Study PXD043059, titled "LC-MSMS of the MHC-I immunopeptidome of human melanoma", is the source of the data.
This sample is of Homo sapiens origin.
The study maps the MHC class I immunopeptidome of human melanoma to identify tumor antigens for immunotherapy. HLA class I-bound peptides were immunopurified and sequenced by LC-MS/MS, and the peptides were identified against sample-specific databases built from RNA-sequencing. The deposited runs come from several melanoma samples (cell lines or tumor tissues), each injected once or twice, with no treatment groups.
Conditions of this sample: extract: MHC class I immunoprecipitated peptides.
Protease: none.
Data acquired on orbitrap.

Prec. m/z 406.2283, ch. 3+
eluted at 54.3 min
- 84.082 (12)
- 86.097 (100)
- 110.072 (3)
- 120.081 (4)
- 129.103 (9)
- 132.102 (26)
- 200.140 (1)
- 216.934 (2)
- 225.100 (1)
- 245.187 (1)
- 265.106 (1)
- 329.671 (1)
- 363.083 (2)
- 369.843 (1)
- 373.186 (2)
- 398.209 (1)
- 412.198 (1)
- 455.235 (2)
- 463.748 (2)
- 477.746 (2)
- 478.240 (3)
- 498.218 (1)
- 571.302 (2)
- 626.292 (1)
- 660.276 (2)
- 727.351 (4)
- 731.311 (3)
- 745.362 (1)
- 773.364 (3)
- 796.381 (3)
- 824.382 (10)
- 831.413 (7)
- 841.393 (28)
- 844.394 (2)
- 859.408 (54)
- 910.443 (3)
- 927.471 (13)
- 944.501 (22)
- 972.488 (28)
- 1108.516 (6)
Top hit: KAFSHSSNLIL 99%
Chemical formula: C55H89N15O16
Matched intensity: 82%
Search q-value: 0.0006
Source protein: Zinc finger protein with KRAB and SCAN domains 1 (ZKSCAN1, P17029)
Observed mass: 1215.663 Da
Annotated peaks:
- 84.082 (12) "K-NH3 immonium"
- 86.097 (100) "L/I immonium"
- 110.072 (3) "H immonium"
- 120.081 (4) "F immonium"
- 129.103 (9) "unassigned"
- 132.102 (26) "y1"
- 200.140 (1) "b2"
- 216.934 (2) "unassigned"
- 225.100 (1) "internal SH"
- 245.187 (1) "y2"
- 265.106 (1) "unassigned"
- 329.671 (1) "b6^2+"
- 363.083 (2) "unassigned"
- 369.843 (1) "unassigned"
- 373.186 (2) "b7^2+"
- 398.209 (1) "unassigned"
- 412.198 (1) "unassigned"
- 455.235 (2) "unassigned"
- 463.748 (2) "unassigned"
- 477.746 (2) "b9-H2O^2+"
- 478.240 (3) "b9-NH3^2+"
- 498.218 (1) "unassigned"
- 571.302 (2) "b5"
- 626.292 (1) "unassigned"
- 660.276 (2) "unassigned"
- 727.351 (4) "b7-H2O"
- 731.311 (3) "unassigned"
- 745.362 (1) "b7"
- 773.364 (3) "unassigned"
- 796.381 (3) "unassigned"
- 824.382 (10) "unassigned"
- 831.413 (7) "a8"
- 841.393 (28) "b8-H2O"
- 844.394 (2) "unassigned"
- 859.408 (54) "b8"
- 910.443 (3) "unassigned"
- 927.471 (13) "unassigned"
- 944.501 (22) "a9"
- 972.488 (28) "b9"
- 1108.516 (6) "unassigned"